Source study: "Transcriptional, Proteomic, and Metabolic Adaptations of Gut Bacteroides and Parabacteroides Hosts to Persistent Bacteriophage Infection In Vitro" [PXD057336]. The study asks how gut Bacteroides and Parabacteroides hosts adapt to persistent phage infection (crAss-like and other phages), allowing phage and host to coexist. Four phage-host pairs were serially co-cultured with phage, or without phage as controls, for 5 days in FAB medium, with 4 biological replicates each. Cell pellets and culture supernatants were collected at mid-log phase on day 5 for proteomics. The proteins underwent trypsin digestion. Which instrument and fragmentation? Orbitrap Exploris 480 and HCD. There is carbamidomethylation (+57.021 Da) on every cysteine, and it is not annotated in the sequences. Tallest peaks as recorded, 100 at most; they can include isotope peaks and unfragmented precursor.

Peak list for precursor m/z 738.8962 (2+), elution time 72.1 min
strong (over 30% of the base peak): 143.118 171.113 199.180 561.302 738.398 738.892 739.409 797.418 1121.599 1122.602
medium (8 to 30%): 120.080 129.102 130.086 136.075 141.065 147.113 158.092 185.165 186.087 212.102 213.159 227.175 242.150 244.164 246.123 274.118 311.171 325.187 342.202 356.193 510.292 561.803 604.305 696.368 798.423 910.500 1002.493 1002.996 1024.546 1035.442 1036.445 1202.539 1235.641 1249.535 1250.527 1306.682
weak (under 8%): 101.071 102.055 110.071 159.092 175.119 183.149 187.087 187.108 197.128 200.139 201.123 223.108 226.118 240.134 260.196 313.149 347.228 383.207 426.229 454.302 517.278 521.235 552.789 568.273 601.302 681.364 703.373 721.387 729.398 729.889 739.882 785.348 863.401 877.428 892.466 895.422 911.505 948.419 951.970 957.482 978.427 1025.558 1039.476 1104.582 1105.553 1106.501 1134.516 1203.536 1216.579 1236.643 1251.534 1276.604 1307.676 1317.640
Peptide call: AVANPNITWYTVK
Confidence: high
Runners-up: n/a
Mods: none
Molecular formula: C69H105N17O19
Calculated mass: 1475.7773 Da
Error: +0.4 ppm
Matched intensity: 49%
Bonds covered: 11 of 12
Measured neutral mass: 1475.778 Da
Stretches of unproven order: T11-V12
Annotated peaks: 1121.599: y9 | 171.113: b2 | 143.118: a2 | 561.302: y9 2+ | 1122.602: y9 iso1 | 797.418: y6 | 738.892: precursor 2+ | 147.113: y1 | 129.102: y1-H2O | 242.150: b3 | 212.102: internal-NP | 561.803: y9 2+ iso1 | 1306.682: y11 | 136.075: immonium Y | 696.368: y5 | 186.087: internal-AN | 1024.546: y8 | 910.500: y7 | 510.292: y4 | 798.423: y6 iso1 | 356.193: b4 | 325.187: internal-PNI | 1235.641: y10 | 130.086: y1-NH3 | 158.092: internal-AN-CO | 347.228: y3 | 703.373: y12 2+ | 1307.676: y11 iso1 | 1236.643: y10 iso1 | 911.505: y7 iso1 | 201.123: internal-TV | 552.789: y9-NH3 2+ | 729.889: precursor-H2O 2+ | 1025.558: y8 iso1 | 159.092: immonium W
Probably co-isolated: LIDVSYTYDQMK, 2+, precursor 738.36. Ions: 227.175: b2 | 342.202: b3 | 521.235: y4 | 785.348: y6 | 1035.442: y8 | 1134.516: y9 | 1249.535: y10